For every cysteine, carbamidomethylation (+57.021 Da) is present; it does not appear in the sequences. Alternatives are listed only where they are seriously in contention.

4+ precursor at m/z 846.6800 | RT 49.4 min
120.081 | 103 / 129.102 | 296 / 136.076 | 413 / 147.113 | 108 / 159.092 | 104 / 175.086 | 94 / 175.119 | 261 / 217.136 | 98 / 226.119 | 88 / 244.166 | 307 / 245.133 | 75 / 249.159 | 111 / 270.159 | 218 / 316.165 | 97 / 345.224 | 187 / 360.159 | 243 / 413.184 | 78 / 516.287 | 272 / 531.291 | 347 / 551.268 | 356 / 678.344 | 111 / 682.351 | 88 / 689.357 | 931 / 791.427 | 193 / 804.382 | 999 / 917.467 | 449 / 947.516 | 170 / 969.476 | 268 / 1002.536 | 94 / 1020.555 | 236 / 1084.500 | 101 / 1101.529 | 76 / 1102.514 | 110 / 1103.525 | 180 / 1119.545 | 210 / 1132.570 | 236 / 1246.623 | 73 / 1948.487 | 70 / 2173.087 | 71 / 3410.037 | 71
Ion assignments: 136.076: immonium Y; 159.092: immonium W; 175.119: y1; 226.119: internal-PQ; 316.165: internal-IW[Oxidation]; 345.224: y3; 531.291: y5; 551.268: y10-H2O++; 689.357: y7; 804.382: y8; 917.467: y9; 1002.536: b9-H2O; 1020.555: b9; 1101.529: y10-H2O; 1102.514: y10-NH3; 1119.545: y10
Best candidate: GIKQVYMSLPQGEKVQAMYIW[Oxidation]IDGTGEGLR, tentative, 55% or GIKQVYMSLPQGEKVQAM[Oxidation]YIWIDGTGEGLR, speculative, 35%
Too few site-determining ions to place the modification firmly.
Protein: Glutamine synthetase (GLUL, P15104) | Protein positions: 12-41 | Species: Homo sapiens

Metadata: organism=Homo sapiens. Protease for the digest: trypsin. The fragments were produced by HCD.